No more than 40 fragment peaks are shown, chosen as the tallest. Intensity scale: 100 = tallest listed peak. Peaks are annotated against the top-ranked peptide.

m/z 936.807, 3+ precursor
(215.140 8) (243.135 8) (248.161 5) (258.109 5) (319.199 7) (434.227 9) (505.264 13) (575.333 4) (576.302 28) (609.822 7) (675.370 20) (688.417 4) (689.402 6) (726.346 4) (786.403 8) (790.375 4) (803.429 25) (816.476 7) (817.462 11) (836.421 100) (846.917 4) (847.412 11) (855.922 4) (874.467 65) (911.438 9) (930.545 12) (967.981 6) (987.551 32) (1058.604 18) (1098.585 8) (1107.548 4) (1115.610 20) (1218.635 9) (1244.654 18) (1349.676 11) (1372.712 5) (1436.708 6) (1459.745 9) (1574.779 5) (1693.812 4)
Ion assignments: y2 at 248.161 | y3 at 319.199 | y4 at 434.227 | y5 at 505.264 | y6 at 576.302 | y7 at 675.370 | y8 at 803.429 | y9 at 874.467 | y10 at 987.551 | y11 at 1115.610 | y12 at 1244.654 | y13 at 1372.712 | y14 at 1459.745 | b2 at 243.135 | b6 at 689.402 | b7 at 817.462 | b8 at 930.545 | b9 at 1058.604 | b10 at 1218.635 | b10(2+) at 609.822 | b11 at 1349.676 | b12 at 1436.708 | b14 at 1693.812 | b14(2+) at 847.412 | b15(2+) at 911.438 | b16(2+) at 967.981 | y8-NH3 at 786.403 | y11-NH3 at 1098.585 | a2 at 215.140 | int QE at 258.109 | int PVHLQ at 575.333 | int PVHLQL at 688.417
Suggested sequence: LEPVHLQLQC[Carbamidomethyl]MSQEQLAQVAAN[Deamidated]ATK
ID confidence: firm, 99%
Modified residues: carbamidomethylation on C10 and deamidation on N22 | Formula: C119H198N34O40S2 | Calculated mass: 2807.3946 Da | Source protein: N-acetylmuramoyl-L-alanine amidase (PGLYRP2, Q96PD5) | Location: 346-370 | Taxon: Homo sapiens | Neutral mass: 2807.399 Da

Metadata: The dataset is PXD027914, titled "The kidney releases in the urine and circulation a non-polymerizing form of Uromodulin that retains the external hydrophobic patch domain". The sample was obtained from Homo sapiens. The sample: method: Orbitrap Fusion Lumos, trypsin digest, EThcD. The protein sample was treated with trypsin for digestion. Fragmentation | HCD.